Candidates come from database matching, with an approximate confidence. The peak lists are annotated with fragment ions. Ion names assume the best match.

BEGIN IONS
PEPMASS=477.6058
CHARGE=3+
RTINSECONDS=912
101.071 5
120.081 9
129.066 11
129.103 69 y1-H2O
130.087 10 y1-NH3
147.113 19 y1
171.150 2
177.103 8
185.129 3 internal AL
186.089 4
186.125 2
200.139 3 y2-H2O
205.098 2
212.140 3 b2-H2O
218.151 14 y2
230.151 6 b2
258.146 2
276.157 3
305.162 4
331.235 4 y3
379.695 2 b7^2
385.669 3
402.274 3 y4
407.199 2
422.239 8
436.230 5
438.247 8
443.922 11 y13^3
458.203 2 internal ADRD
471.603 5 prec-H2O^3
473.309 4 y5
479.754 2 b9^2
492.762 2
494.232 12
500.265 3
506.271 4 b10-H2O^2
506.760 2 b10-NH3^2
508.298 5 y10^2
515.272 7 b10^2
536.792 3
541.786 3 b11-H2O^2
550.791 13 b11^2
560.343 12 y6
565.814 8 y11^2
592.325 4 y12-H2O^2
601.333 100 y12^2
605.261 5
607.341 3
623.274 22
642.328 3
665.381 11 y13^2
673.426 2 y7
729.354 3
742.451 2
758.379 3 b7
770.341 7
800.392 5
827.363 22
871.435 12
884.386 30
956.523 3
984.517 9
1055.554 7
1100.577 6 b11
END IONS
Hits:
  TKADRDALSAALAK | 99%
Mods: none; Molecular formula: C60H107N19O21; Error: +4.7 ppm; Intensity explained: 60%; Backbone bonds with an ion: 11 of 13; Protein match: Elongation factor G (fusA, Q72CI3); Residues: 417-430; Species: Nitratidesulfovibrio vulgaris; Stretches of unproven order: R5-A7
Another precursor seems to contribute: AGGFESMEK, charge 2, m/z 478.22; its peaks: b2 129.066, b3 186.089, y2 276.157, y3 407.199, y4 494.232, y5 623.274, y6 770.341, y7 827.363, y8 884.386

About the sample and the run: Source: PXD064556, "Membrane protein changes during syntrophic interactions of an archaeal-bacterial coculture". Organisms in this study: Nitratidesulfovibrio vulgaris str. Hildenborough and Methanococcus maripaludis S2. The sample: material: whole cells; medium: CCMA medium, anaerobic, 37 °C; time: stationary phase. Protease used: trypsin. These are HCD spectra acquired on Orbitrap Exploris 480.